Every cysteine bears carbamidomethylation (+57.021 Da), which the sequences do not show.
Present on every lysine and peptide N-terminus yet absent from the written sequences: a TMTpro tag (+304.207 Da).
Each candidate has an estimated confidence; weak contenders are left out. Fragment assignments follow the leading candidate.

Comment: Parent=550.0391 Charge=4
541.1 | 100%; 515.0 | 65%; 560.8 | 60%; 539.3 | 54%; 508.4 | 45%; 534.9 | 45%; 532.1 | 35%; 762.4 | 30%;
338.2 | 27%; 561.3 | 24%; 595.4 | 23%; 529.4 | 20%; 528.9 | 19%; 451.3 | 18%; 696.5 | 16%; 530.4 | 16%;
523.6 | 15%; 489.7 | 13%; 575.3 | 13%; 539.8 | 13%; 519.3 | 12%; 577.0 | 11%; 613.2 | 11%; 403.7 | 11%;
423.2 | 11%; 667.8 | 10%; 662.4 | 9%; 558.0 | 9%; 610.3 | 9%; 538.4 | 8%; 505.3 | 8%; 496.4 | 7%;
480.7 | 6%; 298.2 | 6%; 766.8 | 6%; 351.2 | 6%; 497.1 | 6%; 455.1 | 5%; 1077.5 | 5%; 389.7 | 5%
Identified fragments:
* 451.3 = y1
* 508.4 = y2
* 595.4 = y3
* 298.2 = y3(2+)
* 560.8 = y9(2+)
* 610.3 = y10(2+)
* 667.8 = y11(2+)
* 696.5 = y12(2+)
* 575.3 = b3
* 662.4 = b4
* 1077.5 = b9
* 539.3 = b9(2+)
* 766.8 = b14(2+)
Top candidate: GNVSGSGDVPGQGDASGK
Certainty: 99%
Alternative assignments: none
Mods: only the fixed ones; Molecular formula: C78[13C]14H151N23[15N]4O34; Calculated mass: 2196.1268 Da; Backbone bonds with an ion: 10 of 17; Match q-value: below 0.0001; Protein: serine-type D-Ala-D-Ala carboxypeptidase (KY5_3489c, A0A291QAI1); Residues: 237-254; Precursor neutral mass: 2196.127 Da; Order taken from the database: G1-V3, G5-S6, P10-D14

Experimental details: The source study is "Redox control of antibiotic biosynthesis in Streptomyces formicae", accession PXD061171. The biological source of the sample is Streptomyces formicae. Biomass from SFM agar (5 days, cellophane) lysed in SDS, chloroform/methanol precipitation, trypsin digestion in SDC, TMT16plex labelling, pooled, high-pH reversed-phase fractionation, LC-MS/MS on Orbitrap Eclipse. Recorded for this sample: material: whole-cell biomass; medium: SFM agar; time: 5 days growth. The peptides result from digestion with trypsin. The measurements used Orbitrap Eclipse as the mass spectrometer and CID for fragmentation. Expect fragment mass errors of up to 0.5 m/z.